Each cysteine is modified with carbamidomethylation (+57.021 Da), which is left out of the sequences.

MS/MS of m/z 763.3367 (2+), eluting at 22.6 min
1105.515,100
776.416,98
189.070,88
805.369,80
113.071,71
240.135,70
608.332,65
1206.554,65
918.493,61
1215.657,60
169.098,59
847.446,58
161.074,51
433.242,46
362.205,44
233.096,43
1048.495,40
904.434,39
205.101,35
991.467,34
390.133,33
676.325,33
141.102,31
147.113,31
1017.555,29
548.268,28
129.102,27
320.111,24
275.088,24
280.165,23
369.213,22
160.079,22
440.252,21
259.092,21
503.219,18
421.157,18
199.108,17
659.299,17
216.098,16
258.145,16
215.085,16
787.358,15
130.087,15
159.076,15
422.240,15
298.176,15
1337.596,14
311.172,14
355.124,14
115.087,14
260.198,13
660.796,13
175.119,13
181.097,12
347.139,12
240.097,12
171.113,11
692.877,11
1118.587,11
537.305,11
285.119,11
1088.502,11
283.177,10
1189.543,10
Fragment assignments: y1 +K = 147.113 | y3 +SQ = 362.205 | y4 +A = 433.242 | y5 +D = 548.268 | y6 +Q = 676.325 | y7 +E = 805.369 | y8 +V = 904.434 | y9 +S = 991.467 | y10 +G = 1048.495 | y11 +G = 1105.515 | y12 +T = 1206.554 | y13 +M = 1337.596 | b2 +GM = 189.070 | b3 +M = 320.111 | b4 +T = 421.157 | y1-H2O = 129.102 | y1-NH3 = 130.087 | y2-NH3 = 258.145 | y6-NH3 = 659.299 | y7-H2O = 787.358 | y11-NH3 = 1088.502 | y12-NH3 = 1189.543 | y13-NH3++ = 660.796 | a2 = 161.074 | int TG = 159.076 | int MT-CO = 205.101 | int MT-H2O = 215.085 | int SQ = 216.098 | int MT = 233.096 | int MTGG = 347.139
Peptide call: GMMTGGSVEQDASQK
Confidence: almost certain, 99%
Modified residues: none
Monoisotopic mass: 1524.6548 Da
Mass error: +2.6 ppm
Explained intensity: 50%
Backbone bonds with an ion: 12 of 14
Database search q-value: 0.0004
Observed mass: 1524.659 Da
Termini: one end was not made by the enzyme

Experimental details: Protease used: trypsin. Fragmentation | HCD.